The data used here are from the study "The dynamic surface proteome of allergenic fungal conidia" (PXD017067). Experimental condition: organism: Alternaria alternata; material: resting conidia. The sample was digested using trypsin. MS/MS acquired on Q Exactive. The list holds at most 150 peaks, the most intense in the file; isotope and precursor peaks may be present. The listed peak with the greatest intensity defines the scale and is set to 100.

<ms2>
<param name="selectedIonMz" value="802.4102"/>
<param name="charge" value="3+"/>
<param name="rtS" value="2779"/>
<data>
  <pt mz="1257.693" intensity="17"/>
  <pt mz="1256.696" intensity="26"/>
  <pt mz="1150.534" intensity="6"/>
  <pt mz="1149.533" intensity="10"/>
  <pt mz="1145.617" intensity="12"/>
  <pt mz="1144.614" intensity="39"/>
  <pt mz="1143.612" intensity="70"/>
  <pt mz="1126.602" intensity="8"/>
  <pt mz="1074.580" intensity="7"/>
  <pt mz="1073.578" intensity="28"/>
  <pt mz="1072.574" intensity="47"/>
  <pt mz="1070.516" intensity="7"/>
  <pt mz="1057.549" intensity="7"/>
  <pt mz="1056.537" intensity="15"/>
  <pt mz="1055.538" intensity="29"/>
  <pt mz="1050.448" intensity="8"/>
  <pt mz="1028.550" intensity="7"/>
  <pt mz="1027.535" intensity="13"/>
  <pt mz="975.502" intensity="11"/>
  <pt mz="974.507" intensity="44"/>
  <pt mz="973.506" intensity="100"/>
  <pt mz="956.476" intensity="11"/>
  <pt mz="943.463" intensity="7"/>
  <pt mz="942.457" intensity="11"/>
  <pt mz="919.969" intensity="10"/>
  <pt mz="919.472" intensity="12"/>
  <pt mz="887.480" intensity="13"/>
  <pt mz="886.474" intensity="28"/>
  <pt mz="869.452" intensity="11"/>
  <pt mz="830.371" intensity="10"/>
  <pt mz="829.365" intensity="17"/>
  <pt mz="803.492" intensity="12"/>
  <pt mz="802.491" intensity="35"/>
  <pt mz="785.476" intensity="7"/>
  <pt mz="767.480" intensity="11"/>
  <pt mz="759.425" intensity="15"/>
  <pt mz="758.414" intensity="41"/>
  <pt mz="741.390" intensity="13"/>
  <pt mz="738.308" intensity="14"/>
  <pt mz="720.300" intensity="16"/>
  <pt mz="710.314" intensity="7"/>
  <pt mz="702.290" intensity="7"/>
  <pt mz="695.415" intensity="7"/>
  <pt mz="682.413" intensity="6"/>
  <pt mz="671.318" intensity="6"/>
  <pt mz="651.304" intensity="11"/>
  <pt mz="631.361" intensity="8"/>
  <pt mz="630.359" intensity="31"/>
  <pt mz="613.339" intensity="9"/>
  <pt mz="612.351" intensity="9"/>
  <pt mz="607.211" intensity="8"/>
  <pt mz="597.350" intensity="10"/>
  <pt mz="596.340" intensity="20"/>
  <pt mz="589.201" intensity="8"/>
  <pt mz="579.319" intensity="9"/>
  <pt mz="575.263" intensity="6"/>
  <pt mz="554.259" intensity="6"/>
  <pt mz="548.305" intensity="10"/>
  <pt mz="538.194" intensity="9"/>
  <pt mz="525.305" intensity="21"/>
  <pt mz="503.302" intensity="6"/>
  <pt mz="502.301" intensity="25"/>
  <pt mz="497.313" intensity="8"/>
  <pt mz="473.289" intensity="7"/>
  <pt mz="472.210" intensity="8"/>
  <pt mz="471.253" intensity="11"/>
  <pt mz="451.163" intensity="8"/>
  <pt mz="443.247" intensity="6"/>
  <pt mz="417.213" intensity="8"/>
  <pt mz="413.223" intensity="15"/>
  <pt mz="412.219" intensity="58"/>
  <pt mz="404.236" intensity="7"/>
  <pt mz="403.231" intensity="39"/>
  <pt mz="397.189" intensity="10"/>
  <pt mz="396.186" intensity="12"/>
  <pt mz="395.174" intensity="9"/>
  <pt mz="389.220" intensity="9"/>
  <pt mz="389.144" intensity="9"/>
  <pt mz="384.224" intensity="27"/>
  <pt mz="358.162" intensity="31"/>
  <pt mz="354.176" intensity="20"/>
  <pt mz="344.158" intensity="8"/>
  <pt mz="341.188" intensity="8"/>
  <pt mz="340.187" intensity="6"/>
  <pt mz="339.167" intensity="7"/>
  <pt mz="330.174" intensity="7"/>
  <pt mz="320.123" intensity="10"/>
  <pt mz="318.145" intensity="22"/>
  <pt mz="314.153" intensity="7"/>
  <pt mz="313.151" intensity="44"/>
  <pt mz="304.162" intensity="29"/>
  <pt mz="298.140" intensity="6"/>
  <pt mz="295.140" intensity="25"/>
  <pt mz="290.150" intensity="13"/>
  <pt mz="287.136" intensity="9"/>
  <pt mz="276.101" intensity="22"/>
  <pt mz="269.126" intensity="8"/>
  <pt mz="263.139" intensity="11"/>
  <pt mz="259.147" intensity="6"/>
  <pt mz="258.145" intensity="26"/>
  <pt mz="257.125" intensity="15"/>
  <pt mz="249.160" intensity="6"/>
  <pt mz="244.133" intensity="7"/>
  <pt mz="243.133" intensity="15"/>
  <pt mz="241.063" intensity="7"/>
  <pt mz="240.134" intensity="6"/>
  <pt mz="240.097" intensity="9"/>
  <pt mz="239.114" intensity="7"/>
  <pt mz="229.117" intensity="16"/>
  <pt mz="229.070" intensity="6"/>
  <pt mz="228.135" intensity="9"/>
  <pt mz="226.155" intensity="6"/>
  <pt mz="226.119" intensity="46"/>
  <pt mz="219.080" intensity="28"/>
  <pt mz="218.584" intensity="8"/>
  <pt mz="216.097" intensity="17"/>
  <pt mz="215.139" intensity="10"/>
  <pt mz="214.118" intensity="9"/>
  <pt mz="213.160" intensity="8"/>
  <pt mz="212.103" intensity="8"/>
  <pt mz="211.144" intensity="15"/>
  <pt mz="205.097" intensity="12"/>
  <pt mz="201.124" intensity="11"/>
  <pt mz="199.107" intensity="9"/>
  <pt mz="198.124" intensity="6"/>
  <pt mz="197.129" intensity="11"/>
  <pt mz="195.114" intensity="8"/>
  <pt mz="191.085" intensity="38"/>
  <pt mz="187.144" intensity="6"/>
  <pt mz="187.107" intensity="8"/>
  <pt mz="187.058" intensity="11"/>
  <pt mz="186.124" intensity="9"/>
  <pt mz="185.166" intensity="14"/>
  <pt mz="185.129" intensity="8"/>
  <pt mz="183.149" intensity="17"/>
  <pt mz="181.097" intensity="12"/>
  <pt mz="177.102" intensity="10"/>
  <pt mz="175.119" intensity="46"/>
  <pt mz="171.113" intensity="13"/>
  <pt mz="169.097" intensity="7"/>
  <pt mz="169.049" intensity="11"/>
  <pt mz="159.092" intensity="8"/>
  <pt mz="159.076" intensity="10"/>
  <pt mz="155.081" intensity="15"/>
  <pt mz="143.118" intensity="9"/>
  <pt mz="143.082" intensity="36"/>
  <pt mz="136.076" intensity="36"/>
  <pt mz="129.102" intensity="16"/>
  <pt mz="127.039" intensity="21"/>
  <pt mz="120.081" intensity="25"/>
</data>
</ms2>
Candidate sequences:
- SMGFDSIPTNVIAVSQQQVVER (firm, 99%)
Modified residues: none
Monoisotopic mass: 2404.2057 Da
Precursor mass error: +1.3 ppm
Explained intensity: 62%
Bonds covered: 16 of 21
Measured neutral mass: 2404.209 Da
Peaks accounted for: 120.08 F immonium | 143.12 internal-AV-CO | 169.10 internal-VS-H2O | 171.11 internal-AV | 175.12 y1 | 177.10 internal-GF-CO | 181.10 internal-PT-H2O | 183.15 internal-IP-CO | 185.13 internal-IA | 185.17 internal-VI-CO | 186.12 internal-NV-CO | 187.11 internal-VS | 191.09 a2 | 199.11 internal-PT | 201.12 internal-SI | 205.10 internal-GF | 211.14 internal-IP | 213.16 internal-VI | 214.12 internal-NV | 216.10 internal-TN | 219.08 b2 | 228.14 internal-QV | 229.12 internal-VE | 240.13 internal-AVS-H2O | 257.13 internal-QQ | 258.15 internal-AVS | 259.15 internal-AVS 13C | 276.10 b3 | 287.14 y2-NH3 | 295.14 internal-PTN-H2O | 304.16 y2 | 313.15 internal-PTN | 314.15 internal-PTN 13C | 320.12 internal-GFD | 344.16 internal-SQQ | 403.23 y3 | 404.24 y3 13C | 412.22 internal-PTNV | 413.22 internal-PTNV 13C | 451.16 internal-MGFD | 502.30 y4 | 503.30 y4 13C | 525.31 internal-PTNVI | 538.19 b5 | 596.34 internal-PTNVIA | 612.35 y5-H2O | 630.36 y5 | 631.36 y5 13C | 710.31 a7 | 720.30 b7-H2O | 738.31 b7 | 741.39 y6-NH3 | 758.41 y6 | 869.45 y7-NH3 | 886.47 y7 | 887.48 y7 13C | 956.48 y8-NH3 | 973.51 y8 | 974.51 y8 13C | 975.50 y8 13C2 | 1050.45 b10 | 1055.54 y9-NH3 | 1056.54 y9-NH3 13C | 1057.55 y9-NH3 13C2 | 1072.57 y9 | 1073.58 y9 13C | 1074.58 y9 13C2 | 1143.61 y10 | 1144.61 y10 13C | 1145.62 y10 13C2 | 1149.53 b11 | 1150.53 b11 13C | 1256.70 y11 | 1257.69 y11 13C